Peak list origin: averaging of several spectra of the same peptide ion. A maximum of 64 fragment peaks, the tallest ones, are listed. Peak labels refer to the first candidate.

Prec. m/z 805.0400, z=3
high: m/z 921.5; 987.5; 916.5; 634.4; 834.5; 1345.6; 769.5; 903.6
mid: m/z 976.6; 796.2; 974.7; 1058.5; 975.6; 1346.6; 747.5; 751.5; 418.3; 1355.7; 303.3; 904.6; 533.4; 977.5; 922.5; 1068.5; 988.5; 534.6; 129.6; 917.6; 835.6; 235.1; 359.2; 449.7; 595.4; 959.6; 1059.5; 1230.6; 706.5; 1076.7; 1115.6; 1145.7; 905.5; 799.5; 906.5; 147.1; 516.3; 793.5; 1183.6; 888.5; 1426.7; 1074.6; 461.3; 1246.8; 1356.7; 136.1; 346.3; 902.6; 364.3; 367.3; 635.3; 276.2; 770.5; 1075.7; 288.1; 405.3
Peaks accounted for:
- y1+, 147.1
- y2+, 303.3
- y3+, 418.3
- y4+, 533.4
- y5+, 634.4
- y6+, 747.5
- y7+, 834.5
- y8+, 921.5
- y8++, 461.3
- y9+, 1068.5
- y10+, 1183.6
- y12+, 1355.7
- y13+, 1426.7
- b4+, 595.4
- b6+, 769.5
- b7+, 916.5
- b8+, 987.5
- b9+, 1058.5
- b10+, 1115.6
- b11+, 1230.6
- b12+, 1345.6
- y4-NH3+, 516.3
- a2+, 276.2
- a7+, 888.5
- a8+, 959.6
- imm. Y, 136.1
- y5+ isotope, 635.3
- b6+ isotope, 770.5
- y7+ isotope, 835.6
- b7+ isotope, 917.6
- y8+ isotope, 922.5
- b8+ isotope, 988.5
- b9+ isotope, 1059.5
- b12+ isotope, 1346.6
- y12+ isotope, 1356.7
Proposed peptides:
- RFYQSSFAAGDDFSSLTDDRK (99%)
Molecular formula: C105H153N29O37 | Residues the ladder does not order: R1-Q4

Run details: Organism(s): Zea mays. Fragmentation technique: HCD. Fragment m/z values are accurate only to about 0.5.